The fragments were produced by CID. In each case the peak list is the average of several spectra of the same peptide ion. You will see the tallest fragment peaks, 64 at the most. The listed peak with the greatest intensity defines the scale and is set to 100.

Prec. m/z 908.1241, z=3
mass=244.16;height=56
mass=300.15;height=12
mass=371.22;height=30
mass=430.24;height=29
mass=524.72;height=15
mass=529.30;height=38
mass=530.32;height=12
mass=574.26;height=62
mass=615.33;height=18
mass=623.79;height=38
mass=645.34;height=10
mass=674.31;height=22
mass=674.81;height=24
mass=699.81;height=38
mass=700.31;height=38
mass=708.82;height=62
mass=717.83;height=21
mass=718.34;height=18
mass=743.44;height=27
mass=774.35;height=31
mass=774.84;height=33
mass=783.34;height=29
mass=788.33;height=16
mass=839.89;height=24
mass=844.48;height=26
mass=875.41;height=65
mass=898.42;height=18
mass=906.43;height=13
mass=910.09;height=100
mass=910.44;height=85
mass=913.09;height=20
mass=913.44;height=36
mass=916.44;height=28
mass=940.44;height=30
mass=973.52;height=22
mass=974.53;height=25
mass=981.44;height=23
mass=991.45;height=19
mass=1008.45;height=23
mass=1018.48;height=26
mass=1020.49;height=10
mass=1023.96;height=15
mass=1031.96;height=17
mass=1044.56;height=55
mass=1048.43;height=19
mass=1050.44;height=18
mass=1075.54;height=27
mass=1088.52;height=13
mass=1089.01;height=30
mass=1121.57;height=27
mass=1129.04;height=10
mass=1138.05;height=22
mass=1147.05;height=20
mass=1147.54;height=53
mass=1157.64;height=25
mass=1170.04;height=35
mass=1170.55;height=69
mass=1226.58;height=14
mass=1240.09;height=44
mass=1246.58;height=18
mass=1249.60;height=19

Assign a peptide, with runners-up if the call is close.
RPASNM(ox)DPYVVTSMIAETTIVWKP
Probability correct: 98%

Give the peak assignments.
y2+: 244.16
y3+: 430.24
y4+: 529.30
y6+: 743.44
y7+: 844.48
y8+: 973.52
y9+: 1044.56
y10+: 1157.64
b7+: 788.33
b9+: 1048.43
b9++: 524.72
b10++: 574.26
b11+: 1246.58
b11++: 623.79
b12++: 674.31
b13++: 717.83
b14++: 783.34
b15++: 839.89
b16++: 875.41
b21++: 1147.05
b22++: 1240.09
y22-NH3++: 1226.58
b13-H2O++: 708.82
b14-H2O++: 774.35
b14-NH3++: 774.84
b18-H2O++: 981.44
b19-H2O++: 1031.96
b20-H2O++: 1088.52
b20-NH3++: 1089.01
b21-H2O++: 1138.05
b12++ 13C: 674.81
b13++ 13C: 718.34
y8+ 13C: 974.53
b21++ 13C: 1147.54

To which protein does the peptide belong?
Glutamine synthetase root isozyme 4 (GLN5, P38562), residues 332 to 355.

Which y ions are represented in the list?
y2, y3, y4, y6, y7, y8, y9 and y10.

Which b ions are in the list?
b7, b9, b10, b11, b12, b13, b14, b15, b16, b21 and b22.